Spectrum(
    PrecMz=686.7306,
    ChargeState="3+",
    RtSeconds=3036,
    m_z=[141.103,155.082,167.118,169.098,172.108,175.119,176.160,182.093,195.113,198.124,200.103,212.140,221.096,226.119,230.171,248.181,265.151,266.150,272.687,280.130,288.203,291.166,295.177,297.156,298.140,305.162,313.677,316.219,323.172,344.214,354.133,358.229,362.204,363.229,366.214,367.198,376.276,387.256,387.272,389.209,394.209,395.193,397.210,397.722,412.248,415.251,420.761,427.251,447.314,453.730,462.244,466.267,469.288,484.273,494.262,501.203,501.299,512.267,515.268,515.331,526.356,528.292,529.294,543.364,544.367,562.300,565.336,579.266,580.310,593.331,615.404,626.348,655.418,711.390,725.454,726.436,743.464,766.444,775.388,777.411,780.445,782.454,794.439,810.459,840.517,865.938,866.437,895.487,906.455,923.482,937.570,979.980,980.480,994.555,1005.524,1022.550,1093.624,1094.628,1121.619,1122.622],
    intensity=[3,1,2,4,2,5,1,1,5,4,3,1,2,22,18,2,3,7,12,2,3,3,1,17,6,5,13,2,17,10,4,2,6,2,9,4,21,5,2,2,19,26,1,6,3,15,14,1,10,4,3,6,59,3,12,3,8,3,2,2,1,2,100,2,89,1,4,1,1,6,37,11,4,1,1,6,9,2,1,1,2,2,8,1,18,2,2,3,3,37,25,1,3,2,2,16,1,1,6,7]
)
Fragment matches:
y1 +K[TMT6plex]	376.276
y2 +A	447.314
y3 +P	544.367
y3^2+	272.687
y4 +A	615.404
y5 +Q	743.464
y6 +P	840.517
y6^2+	420.761
y7 +P	937.570
y7^2+	469.288
b1 +[TMT6plex]-N	344.214
b2 +A	415.251
b3 +N	529.294
b4 +P	626.348
b6 +PA	794.439
b7 +E	923.482
b8 +V	1022.550
b9 +V	1121.619
y3-H2O	526.356
y5-NH3	726.436
y6-NH3^2+	412.248
b3-NH3	512.267
b6-NH3	777.411
b7-NH3	906.455
b8-NH3	1005.524
a1	316.219
a2	387.256
a3	501.299
a6	766.444
a7	895.487
a8	994.555
a9	1093.624
internal-PA-CO	141.103
internal-PP-CO	167.118
internal-PA	169.098
internal-QA-CO	172.108
internal-PP	195.113
internal-PQ-CO	198.124
internal-QA	200.103
internal-PQ	226.119
internal-PPA	266.150
internal-PAE-H2O	280.130
internal-PQA	297.156
internal-PAE	298.140
internal-PPQ	323.172
internal-PPQA	394.209
internal-PPAE	395.193
internal-PAEV	397.210
internal-PPAEV	494.262
internal-PPQAPA	562.300
internal-PPAEVV	593.331
tag ion	230.171
a9 isotope	1094.628
b9 isotope	1122.622
Match: [TMT6plex]-NANPPAEVVPPQAPAK[TMT6plex]
How sure: 99%
Elemental formula: C87[13C]8H154N22[15N]2O26; Calculated mass: 2057.1675 Da; Mass error: +1.2 ppm; Neutral mass: 2057.170 Da; Order not shown by the fragments: P5-A6

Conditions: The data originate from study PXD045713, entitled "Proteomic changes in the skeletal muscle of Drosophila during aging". Taxon: Drosophila melanogaster. The proteins underwent trypsin digestion. The fragmentation method was HCD, and the measurements were made on Orbitrap Fusion.